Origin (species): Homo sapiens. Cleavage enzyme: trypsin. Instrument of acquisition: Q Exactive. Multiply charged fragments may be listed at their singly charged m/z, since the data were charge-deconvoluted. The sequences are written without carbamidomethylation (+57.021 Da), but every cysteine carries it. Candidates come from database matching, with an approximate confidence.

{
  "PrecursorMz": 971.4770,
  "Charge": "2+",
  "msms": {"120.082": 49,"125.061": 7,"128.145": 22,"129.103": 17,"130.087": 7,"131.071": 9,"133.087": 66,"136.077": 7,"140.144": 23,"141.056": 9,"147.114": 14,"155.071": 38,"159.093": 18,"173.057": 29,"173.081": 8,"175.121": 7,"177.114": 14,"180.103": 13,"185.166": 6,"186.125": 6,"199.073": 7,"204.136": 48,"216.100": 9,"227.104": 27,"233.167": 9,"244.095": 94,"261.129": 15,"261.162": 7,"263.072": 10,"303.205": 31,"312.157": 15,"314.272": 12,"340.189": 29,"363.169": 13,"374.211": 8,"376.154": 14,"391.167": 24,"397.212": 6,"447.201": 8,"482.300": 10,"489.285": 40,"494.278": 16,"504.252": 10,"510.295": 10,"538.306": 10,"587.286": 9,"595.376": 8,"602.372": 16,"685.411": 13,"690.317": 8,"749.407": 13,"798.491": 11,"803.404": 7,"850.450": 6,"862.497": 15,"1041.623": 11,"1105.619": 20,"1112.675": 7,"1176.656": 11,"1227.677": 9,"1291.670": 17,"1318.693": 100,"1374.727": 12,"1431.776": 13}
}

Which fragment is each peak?
mz,ion
147.114,y(1)
204.136,y(2)
303.205,y(3)
489.285,y(4)
602.372,y(5)
749.407,y(6)
862.497,y(7)
1105.619,y(10)
1176.656,y(11)
1291.670,y(12)
173.057,b(2)
244.095,b(3)
391.167,b(4)
504.252,b(5)
129.103,y(1)-H2O
130.087,y(1)-NH3
186.125,y(2)-H2O
685.411,y(6)-CH4SO
798.491,y(7)-CH4SO
1041.623,y(10)-CH4SO
1227.677,y(12)-CH4SO
1374.727,y(13)-CH4SO
587.286,b(6)-CH4SO
216.100,a(3)
363.169,a(4)
233.167,internal FL-CO
261.129,internal LM(ox)
261.162,internal FL
263.072,internal M(ox)D
374.211,internal LM(ox)L
376.154,internal LM(ox)D
120.082,immonium F
159.093,immonium W

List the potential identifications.
1. DGAFLM(ox)DAGSVLM(ox)LWVGK | 0.99

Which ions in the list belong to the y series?
y1, y2, y3, y4, y5, y6, y7, y10, y11 and y12.

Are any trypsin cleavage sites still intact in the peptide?
None were missed.

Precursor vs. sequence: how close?
Theoretical m/z = 971.4761, thus error = +0.9 ppm.